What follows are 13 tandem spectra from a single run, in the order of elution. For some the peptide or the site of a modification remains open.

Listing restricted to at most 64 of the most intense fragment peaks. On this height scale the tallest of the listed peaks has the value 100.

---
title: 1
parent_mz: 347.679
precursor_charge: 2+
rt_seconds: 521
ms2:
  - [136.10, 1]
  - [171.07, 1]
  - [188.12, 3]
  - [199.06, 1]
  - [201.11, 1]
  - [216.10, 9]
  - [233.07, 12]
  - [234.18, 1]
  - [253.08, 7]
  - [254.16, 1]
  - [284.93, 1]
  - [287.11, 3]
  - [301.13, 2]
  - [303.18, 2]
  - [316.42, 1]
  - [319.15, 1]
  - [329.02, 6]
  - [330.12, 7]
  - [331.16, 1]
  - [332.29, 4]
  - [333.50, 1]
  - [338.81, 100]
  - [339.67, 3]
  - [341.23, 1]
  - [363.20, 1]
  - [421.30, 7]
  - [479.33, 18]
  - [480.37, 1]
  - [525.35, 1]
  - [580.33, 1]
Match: NTFGAGK
Match confidence: high, 90%
Mods: none | Formula: C30H47N9O10 | Share of listed intensity explained: 67% | Bond coverage: 2 of 6 | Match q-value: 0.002
Peaks accounted for:
188.12: a2
216.10: b2
332.29: y4
338.81: p-H2O^2
479.33: y5
480.37: y5 isotope

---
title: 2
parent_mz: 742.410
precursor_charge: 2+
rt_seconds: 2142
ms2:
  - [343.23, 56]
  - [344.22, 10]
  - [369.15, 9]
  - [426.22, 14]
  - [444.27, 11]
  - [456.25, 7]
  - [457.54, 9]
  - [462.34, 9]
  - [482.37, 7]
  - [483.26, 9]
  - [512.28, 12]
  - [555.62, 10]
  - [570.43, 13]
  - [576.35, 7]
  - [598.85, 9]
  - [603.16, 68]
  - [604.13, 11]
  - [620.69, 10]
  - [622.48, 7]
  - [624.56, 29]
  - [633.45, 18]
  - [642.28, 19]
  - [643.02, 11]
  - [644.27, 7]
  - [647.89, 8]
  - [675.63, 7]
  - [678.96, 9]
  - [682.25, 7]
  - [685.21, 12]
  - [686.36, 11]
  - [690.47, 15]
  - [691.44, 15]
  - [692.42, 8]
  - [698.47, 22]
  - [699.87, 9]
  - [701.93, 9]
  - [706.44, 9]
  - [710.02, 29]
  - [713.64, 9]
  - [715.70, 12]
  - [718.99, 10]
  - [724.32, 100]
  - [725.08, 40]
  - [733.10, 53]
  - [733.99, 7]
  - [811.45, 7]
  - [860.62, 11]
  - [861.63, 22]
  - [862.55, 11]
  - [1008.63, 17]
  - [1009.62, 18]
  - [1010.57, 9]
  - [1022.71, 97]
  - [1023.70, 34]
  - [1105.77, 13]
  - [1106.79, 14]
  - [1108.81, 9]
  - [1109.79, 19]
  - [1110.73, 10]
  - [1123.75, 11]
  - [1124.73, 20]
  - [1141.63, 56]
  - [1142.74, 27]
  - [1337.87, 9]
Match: LSSSSPNLQNIPVK
Match confidence: very high, 99%
Mods: none | Formula: C64H110N18O22 | Share of listed intensity explained: 38% | Bond coverage: 9 of 13 | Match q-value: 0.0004
Peaks accounted for:
343.23: y3
444.27: b5-H2O
456.25: y4
462.34: b5
555.62: y10^2
570.43: y5
598.85: y11^2
698.47: y6
733.10: p-H2O^2
811.45: y7
1022.71: y9
1023.70: y9 isotope
1109.79: y10
1110.73: y10 isotope
1141.63: b11
1142.74: b11 isotope
1337.87: b13

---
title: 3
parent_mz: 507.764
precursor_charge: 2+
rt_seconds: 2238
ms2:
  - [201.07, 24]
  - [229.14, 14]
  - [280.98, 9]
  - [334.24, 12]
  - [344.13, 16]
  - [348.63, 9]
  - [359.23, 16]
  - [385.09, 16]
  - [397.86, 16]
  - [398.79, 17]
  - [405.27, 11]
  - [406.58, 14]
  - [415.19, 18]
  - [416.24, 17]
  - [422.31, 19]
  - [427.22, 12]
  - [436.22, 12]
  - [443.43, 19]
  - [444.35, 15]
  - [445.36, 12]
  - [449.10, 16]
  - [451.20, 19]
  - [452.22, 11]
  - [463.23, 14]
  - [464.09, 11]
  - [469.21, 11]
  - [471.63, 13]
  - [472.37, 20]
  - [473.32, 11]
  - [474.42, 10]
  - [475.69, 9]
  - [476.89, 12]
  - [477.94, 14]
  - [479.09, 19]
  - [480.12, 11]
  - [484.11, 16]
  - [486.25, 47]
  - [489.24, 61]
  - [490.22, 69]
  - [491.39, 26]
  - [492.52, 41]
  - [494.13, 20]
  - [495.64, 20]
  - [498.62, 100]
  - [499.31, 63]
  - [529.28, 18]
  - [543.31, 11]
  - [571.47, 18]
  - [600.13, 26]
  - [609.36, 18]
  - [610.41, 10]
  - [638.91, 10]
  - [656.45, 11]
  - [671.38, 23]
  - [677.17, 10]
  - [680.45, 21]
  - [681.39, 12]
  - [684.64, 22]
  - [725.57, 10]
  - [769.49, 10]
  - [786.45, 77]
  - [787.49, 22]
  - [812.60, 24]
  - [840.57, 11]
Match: DLDANPLTR
Match confidence: very high, 98%
Mods: none | Formula: C42H71N13O16 | Share of listed intensity explained: 27% | Bond coverage: 4 of 8 | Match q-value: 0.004
Peaks accounted for:
201.07: a2
229.14: b2
344.13: b3
415.19: b4
486.25: y4
498.62: p-H2O^2
529.28: b5
671.38: y6
786.45: y7
787.49: y7 isotope

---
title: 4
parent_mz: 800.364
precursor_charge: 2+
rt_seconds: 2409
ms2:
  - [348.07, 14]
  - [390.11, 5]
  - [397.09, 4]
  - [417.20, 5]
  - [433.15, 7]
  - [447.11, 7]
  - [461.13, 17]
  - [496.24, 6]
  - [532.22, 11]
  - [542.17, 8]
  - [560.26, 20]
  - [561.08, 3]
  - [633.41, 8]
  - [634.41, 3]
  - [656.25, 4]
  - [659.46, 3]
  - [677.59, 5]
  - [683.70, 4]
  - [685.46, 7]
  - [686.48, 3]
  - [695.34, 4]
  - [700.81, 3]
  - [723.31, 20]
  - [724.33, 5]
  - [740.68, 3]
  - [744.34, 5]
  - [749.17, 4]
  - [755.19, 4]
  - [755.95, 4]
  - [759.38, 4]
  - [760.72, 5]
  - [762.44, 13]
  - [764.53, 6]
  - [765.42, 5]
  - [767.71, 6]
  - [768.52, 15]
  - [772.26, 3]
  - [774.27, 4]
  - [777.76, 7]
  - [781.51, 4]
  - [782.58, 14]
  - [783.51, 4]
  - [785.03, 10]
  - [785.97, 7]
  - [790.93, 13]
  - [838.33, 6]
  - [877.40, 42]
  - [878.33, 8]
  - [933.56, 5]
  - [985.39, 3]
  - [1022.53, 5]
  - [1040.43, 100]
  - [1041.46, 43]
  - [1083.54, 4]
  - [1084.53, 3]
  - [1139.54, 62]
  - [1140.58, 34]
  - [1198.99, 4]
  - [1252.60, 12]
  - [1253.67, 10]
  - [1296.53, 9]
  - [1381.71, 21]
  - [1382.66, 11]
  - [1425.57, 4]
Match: AM[+15.9949]EIVYDEDTLER
Match confidence: very high, 98%
Mods: oxidation on M2 | Formula: C67H106N16O27S | Share of listed intensity explained: 72% | Bond coverage: 10 of 12 | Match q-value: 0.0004
Peaks accounted for:
348.07: b3
417.20: y3
433.15: a4
461.13: b4
532.22: a5
542.17: b5-H2O
560.26: b5
561.08: b5 isotope
633.41: y5
634.41: y5 isotope
695.34: a6
723.31: b6
724.33: b6 isotope
744.34: y6-H2O
762.44: y6
838.33: b7
877.40: y7
878.33: y7 isotope
1040.43: y8
1041.46: y8 isotope
1139.54: y9
1140.58: y9 isotope
1252.60: y10
1253.67: y10 isotope
1296.53: b11
1381.71: y11
1382.66: y11 isotope
1425.57: b12

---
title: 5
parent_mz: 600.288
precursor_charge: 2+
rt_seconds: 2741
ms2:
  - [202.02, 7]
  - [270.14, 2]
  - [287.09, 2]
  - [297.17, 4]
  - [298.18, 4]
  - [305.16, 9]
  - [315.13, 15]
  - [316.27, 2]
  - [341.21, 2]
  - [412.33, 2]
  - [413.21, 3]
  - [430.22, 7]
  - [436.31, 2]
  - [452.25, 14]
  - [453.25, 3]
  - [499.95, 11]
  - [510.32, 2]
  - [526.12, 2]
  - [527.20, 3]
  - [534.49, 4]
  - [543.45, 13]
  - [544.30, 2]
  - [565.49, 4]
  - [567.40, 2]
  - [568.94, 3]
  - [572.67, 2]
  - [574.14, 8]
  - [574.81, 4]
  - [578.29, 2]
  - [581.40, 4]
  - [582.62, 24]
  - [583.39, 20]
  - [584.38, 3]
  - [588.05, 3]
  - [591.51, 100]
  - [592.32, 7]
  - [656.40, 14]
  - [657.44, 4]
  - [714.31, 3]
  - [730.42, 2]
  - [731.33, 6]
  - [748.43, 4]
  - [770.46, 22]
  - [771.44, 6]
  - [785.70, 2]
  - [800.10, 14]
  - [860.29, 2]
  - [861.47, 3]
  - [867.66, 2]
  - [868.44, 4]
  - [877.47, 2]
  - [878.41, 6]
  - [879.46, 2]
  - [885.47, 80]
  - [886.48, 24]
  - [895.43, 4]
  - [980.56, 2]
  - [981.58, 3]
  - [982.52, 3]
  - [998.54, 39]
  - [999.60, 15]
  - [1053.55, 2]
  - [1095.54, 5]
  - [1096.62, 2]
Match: NSLDNGFFSAK
Match confidence: very high, 99%
Mods: none | Formula: C53H78N14O18 | Share of listed intensity explained: 76% | Bond coverage: 8 of 10 | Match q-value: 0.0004
Peaks accounted for:
202.02: b2
297.17: b3-H2O
305.16: y3
315.13: b3
413.21: b4-NH3
430.22: b4
452.25: y4
453.25: y4 isotope
499.95: y9^2
527.20: b5-NH3
543.45: y10^2
544.30: b5
581.40: y5-H2O
591.51: p-H2O^2
656.40: y6
657.44: y6 isotope
730.42: b7-H2O
731.33: b7-NH3
748.43: b7
770.46: y7
771.44: y7 isotope
868.44: y8-NH3
877.47: b8-H2O
878.41: b8-NH3
879.46: b8-NH3 isotope
885.47: y8
886.48: y8 isotope
895.43: b8
980.56: y9-H2O
981.58: y9-NH3
998.54: y9
999.60: y9 isotope
1053.55: b10

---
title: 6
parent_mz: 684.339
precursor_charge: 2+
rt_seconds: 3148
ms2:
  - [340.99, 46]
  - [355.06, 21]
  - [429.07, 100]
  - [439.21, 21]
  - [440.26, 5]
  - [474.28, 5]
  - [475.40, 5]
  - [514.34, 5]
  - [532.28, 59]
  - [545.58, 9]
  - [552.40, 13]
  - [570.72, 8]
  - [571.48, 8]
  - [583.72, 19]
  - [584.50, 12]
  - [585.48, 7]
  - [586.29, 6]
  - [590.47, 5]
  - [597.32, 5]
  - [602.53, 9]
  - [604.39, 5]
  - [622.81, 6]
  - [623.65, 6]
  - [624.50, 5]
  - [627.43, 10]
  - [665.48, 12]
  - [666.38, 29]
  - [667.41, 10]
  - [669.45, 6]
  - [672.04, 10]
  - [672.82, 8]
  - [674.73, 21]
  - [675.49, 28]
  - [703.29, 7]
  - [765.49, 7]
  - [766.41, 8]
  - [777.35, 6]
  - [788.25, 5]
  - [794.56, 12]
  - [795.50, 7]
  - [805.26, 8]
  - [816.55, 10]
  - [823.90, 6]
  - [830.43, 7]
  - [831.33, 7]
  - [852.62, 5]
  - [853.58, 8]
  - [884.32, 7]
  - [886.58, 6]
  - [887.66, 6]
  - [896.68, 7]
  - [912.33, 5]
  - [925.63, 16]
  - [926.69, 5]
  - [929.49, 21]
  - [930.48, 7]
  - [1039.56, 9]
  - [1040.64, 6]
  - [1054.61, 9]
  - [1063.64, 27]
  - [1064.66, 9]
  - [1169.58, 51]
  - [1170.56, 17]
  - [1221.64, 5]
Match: VVDEMEILYEK
Match confidence: very high, 99%
Mods: none | Formula: C61H98N12O21S | Share of listed intensity explained: 29% | Bond coverage: 8 of 10 | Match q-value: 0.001
Peaks accounted for:
439.21: y3
440.26: y3 isotope
552.40: y4
665.48: y5
675.49: p-H2O^2
703.29: b6
794.56: y6
795.50: y6 isotope
816.55: b7
925.63: y7
926.69: y7 isotope
929.49: b8
930.48: b8 isotope
1054.61: y8
1169.58: y9
1170.56: y9 isotope
1221.64: b10

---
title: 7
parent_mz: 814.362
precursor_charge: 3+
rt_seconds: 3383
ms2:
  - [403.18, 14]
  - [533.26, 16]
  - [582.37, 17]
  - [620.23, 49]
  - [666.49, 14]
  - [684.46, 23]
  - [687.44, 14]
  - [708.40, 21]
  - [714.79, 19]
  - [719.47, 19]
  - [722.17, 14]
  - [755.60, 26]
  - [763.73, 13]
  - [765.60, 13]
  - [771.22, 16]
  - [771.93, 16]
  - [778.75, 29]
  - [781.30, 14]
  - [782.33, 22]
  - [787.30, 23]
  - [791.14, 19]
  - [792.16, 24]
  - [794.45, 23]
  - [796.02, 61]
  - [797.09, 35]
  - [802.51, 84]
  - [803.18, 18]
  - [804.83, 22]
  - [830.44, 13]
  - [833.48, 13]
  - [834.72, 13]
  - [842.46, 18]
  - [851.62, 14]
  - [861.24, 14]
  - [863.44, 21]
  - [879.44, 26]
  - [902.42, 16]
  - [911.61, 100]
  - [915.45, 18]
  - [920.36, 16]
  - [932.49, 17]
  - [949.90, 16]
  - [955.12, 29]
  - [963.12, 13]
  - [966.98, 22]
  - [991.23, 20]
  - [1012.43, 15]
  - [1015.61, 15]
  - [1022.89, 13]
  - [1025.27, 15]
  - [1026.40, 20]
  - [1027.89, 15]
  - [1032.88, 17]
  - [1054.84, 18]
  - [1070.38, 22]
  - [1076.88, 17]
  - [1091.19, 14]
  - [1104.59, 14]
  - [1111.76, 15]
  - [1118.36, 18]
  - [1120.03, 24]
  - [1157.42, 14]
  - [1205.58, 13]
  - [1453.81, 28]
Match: INEDMLM[+15.9949]DESSDIVNVSTEQR
Match confidence: moderate, 75%
Other contenders: INEDM[+15.9949]LMDESSDIVNVSTEQR - very low, 10%
Peaks accounted for for the first candidate:
533.26: y4
620.23: y5
719.47: y6
755.60: b13^2
796.02: b14-H2O^2
804.83: b14^2
833.48: y7
863.44: b7 or y15^2
911.61: b16^2
920.36: y16^2
932.49: y8
955.12: b17^2
1070.38: b19^2

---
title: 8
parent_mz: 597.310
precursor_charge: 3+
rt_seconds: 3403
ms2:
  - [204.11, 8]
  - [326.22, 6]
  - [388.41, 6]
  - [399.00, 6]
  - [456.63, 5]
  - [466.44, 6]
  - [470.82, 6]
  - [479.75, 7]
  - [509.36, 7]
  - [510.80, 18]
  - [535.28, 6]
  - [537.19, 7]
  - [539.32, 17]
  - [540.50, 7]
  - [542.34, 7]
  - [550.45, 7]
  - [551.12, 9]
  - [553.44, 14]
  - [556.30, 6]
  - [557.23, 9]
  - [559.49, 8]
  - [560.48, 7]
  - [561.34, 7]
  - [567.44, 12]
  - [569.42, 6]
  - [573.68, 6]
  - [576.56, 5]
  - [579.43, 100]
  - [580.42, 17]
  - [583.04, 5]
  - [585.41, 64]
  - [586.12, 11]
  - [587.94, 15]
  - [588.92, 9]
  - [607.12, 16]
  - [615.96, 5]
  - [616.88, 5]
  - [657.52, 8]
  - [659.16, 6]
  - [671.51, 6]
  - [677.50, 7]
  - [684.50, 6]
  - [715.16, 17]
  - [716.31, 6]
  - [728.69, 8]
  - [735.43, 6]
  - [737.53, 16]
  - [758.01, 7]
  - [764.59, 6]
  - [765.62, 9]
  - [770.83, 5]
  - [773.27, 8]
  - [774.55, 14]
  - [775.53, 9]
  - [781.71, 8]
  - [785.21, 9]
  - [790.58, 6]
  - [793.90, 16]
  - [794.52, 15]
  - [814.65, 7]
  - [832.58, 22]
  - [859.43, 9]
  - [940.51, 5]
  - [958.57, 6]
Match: EITDTLDAVGNTTAAIGK
Match confidence: high, 90%
Mods: none | Formula: C75H128N20O30 | Share of listed intensity explained: 25% | Bond coverage: 6 of 17 | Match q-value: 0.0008
Peaks accounted for:
204.11: y2
326.22: b3-H2O
466.44: y10^2
479.75: b9^2
559.49: y12^2
607.12: b12-H2O^2 or y13-H2O^2
657.52: b13-H2O^2 or y14-H2O^2
715.16: y15-H2O^2
737.53: b15^2
765.62: y16-H2O^2
774.55: y16^2
785.21: b16-H2O^2
793.90: b16^2
832.58: y9
859.43: b8
958.57: b9

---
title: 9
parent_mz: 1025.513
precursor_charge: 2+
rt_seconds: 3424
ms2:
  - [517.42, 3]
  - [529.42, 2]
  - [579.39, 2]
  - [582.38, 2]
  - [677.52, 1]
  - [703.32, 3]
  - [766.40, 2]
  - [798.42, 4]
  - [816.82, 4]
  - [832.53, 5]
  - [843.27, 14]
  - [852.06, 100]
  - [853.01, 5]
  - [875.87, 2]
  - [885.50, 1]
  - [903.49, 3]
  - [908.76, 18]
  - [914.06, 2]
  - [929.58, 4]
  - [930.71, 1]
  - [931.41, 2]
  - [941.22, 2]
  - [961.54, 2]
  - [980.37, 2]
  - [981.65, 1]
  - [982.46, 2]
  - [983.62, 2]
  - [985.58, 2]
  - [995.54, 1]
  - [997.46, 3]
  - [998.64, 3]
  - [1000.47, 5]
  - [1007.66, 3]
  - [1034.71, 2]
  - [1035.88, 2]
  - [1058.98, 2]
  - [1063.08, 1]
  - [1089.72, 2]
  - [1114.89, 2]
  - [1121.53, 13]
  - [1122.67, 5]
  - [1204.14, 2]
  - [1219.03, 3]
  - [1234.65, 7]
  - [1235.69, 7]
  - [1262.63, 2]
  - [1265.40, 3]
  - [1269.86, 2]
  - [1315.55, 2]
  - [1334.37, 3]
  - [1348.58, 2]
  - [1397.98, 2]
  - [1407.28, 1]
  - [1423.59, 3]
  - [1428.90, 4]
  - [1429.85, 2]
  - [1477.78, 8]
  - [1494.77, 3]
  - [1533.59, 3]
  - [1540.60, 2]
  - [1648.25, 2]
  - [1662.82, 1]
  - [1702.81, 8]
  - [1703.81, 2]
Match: YAIPQGSVISMAEGEEIQK
Match confidence: very high, 99%
Mods: none | Formula: C89H144N22O31S | Share of listed intensity explained: 68% | Bond coverage: 9 of 18 | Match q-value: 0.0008
Peaks accounted for:
517.42: y4
703.32: y6
798.42: b8-H2O
832.53: y7
843.27: y16-H2O^2
852.06: y16^2
903.49: y8
908.76: y17^2
929.58: b9
930.71: b9 isotope
998.64: b10-H2O
1121.53: y10
1122.67: y10 isotope
1234.65: y11
1235.69: y11 isotope
1477.78: y14
1533.59: b15
1702.81: y16
1703.81: y16 isotope

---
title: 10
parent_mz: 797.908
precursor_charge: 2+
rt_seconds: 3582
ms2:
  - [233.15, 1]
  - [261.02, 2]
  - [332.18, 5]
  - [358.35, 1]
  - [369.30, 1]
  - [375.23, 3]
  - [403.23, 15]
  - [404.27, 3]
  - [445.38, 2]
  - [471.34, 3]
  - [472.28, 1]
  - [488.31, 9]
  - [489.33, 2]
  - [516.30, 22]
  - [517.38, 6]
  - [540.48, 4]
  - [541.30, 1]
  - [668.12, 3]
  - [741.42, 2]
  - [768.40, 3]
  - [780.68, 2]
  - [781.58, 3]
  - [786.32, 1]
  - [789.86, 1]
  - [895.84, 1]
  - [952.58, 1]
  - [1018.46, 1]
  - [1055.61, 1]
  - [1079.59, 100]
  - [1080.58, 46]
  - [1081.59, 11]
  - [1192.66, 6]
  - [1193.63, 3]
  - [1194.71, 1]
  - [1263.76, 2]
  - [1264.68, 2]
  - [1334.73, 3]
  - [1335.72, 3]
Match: FIAAIPDVEVSYDR
Match confidence: high, 90%
Mods: none | Formula: C73H111N17O23 | Share of listed intensity explained: 85% | Bond coverage: 6 of 13 | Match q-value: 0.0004
Peaks accounted for:
261.02: b2
332.18: b3
375.23: a4
403.23: b4
404.27: b4 isotope
488.31: a5
516.30: b5
517.38: b5 isotope
668.12: y12^2
768.40: y6
1055.61: b10
1079.59: y9
1080.58: y9 isotope
1192.66: y10
1193.63: y10 isotope
1263.76: y11
1264.68: y11 isotope
1334.73: y12
1335.72: y12 isotope

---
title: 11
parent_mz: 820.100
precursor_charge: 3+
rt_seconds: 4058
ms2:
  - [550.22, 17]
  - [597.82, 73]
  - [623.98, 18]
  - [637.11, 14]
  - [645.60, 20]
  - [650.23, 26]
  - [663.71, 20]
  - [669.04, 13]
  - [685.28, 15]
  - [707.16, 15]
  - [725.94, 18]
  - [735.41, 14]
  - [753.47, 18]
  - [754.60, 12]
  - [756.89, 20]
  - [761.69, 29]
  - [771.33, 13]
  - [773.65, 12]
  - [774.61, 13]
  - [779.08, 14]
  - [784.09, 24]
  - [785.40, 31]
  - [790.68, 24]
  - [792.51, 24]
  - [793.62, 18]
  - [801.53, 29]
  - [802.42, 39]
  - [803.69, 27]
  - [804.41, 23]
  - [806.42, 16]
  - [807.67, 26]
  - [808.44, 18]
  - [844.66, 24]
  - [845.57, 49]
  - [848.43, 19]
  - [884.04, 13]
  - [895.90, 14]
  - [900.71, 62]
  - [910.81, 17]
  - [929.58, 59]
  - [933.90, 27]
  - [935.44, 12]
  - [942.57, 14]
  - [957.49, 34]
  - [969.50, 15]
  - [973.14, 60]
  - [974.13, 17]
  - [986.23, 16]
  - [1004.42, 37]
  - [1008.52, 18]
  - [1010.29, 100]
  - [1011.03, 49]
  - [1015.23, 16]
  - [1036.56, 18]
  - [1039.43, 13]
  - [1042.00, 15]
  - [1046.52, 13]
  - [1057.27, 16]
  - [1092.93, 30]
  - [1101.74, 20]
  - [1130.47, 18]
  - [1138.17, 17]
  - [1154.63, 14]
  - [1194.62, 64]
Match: SILEASPLPVGTVPIYEAAM[+15.9949]GAQK
Match confidence: high, 90%
Mods: oxidation on M20 | Formula: C110H180N26O35S | Share of listed intensity explained: 20% | Bond coverage: 7 of 23 | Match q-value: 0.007
Peaks accounted for:
550.22: y5
597.82: y11^2
884.04: b17^2
929.58: y18^2
973.14: y19^2
1008.52: y20^2
1057.27: b21^2
1194.62: y11

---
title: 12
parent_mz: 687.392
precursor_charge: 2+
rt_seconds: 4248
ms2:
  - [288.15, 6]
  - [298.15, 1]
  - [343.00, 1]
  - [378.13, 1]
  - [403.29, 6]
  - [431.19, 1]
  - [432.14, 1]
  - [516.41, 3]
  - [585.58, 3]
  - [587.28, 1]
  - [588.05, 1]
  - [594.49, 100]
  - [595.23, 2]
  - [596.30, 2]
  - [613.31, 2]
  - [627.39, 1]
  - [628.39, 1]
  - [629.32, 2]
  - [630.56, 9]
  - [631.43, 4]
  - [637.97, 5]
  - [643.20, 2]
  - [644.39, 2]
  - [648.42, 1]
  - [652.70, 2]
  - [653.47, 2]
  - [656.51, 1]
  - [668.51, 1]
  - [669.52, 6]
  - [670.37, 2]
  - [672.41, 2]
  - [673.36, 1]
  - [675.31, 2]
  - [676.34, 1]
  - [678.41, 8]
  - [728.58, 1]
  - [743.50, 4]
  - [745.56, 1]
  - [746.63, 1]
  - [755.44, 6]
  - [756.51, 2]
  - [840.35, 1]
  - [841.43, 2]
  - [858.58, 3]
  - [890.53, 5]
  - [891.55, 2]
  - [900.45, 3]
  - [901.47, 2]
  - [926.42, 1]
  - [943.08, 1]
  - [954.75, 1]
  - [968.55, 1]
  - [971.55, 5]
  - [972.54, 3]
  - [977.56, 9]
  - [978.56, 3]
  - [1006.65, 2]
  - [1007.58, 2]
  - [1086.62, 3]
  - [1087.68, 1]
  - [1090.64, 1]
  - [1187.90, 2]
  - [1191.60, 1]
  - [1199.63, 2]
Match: VSPLSFNLIDIR
Match confidence: very high, 99%
Mods: none | Formula: C63H104N16O18 | Share of listed intensity explained: 65% | Bond coverage: 8 of 11 | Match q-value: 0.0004
Peaks accounted for:
288.15: y2
403.29: y3
516.41: y4
594.49: y10^2
631.43: b6
637.97: y11^2
678.41: p-H2O^2
743.50: y6
858.58: b8
890.53: y7
891.55: y7 isotope
971.55: b9
972.54: b9 isotope
977.56: y8
978.56: y8 isotope
1086.62: b10
1087.68: b10 isotope

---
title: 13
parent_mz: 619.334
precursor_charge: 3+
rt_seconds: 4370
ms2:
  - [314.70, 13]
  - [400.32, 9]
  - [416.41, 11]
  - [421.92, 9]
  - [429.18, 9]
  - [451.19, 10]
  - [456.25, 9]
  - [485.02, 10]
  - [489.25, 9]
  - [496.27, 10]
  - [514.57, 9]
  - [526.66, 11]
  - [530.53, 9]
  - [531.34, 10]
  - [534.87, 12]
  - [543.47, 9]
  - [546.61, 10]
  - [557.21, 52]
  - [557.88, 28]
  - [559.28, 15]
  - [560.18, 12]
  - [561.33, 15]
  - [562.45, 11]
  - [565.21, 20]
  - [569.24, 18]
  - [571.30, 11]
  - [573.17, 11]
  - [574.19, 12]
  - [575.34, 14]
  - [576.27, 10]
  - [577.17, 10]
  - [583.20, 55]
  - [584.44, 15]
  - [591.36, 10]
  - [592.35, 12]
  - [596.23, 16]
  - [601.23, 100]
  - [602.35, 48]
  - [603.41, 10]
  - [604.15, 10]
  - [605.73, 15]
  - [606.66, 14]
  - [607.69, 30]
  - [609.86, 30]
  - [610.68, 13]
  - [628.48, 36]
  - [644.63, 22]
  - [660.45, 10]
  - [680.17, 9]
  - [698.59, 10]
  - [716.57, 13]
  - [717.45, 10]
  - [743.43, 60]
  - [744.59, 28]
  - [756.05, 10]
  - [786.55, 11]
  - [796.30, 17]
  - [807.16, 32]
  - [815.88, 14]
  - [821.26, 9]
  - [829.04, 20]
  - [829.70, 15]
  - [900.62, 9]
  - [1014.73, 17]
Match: LIDNIFLANVDPDIQR
Match confidence: very high, 99%
Mods: none | Formula: C83H134N22O26 | Share of listed intensity explained: 27% | Bond coverage: 10 of 15 | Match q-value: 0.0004
Peaks accounted for:
416.41: y3
451.19: b8^2
456.25: b4
514.57: y9^2
531.34: y4
557.21: b10^2
628.48: y5
644.63: y11^2
716.57: b6
743.43: y6
744.59: y6 isotope
829.70: b7
900.62: b8
1014.73: b9

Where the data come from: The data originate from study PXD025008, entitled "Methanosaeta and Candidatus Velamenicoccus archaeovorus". Sample conditions: run type: fraction series; organism: Methanosaeta and Candidatus Velamenicoccus archaeovorus (enrichment culture); material: cells; medium: methanogenic medium with limonene as carbon source; fraction: gel slice 01. Peptides were generated by digestion with trypsin. Fragment spectra were generated by CID and measured on LTQ Orbitrap Velos. Low-resolution MS/MS; allow 0.5 m/z on fragment masses.